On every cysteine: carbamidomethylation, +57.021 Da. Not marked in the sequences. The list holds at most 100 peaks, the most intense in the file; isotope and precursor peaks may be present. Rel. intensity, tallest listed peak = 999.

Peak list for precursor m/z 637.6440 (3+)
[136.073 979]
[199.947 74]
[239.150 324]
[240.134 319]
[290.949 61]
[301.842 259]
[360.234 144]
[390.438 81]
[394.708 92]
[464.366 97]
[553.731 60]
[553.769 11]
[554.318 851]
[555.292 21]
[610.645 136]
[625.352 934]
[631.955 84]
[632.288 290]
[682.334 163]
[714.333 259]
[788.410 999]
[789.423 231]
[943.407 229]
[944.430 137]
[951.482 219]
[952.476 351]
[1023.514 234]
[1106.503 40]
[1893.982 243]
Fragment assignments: 136.073: immonium Y, 239.150: b2-H2O+, 240.134: b2-NH3+, 360.234: y3+, 394.708: y7++, 554.318: y5+, 625.352: y6+, 631.955: precursor-NH3+++, 788.410: y7+, 943.407: b8-NH3+, 951.482: y8+, 1106.503: b9-NH3+
Call: QKEVM(ox)QEAYYAGHGRK 0.90
Elemental formula: C82H127N25O26S
Monoisotopic mass: 1909.9105 Da
Error: -0.2 ppm
Explained intensity: 66%
Bond coverage: 5 of 15
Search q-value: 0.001
Protein: 5'-deoxynucleotidase (SMACR_01136, A0A8S8ZU13)
Residues: 257-272
Stretches of unproven order: Q1-A8, G12-H13, G14-K16

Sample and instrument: Sample species: Sordaria macrospora. Conditions of this sample: strain: R19027 (wild type); genotype: wild type; genome: PRJNA391581; material: mycelium; time: 7 days; medium: BMM liquid medium; method: trypsin digestion, pH 8. Proteolytic enzyme: trypsin.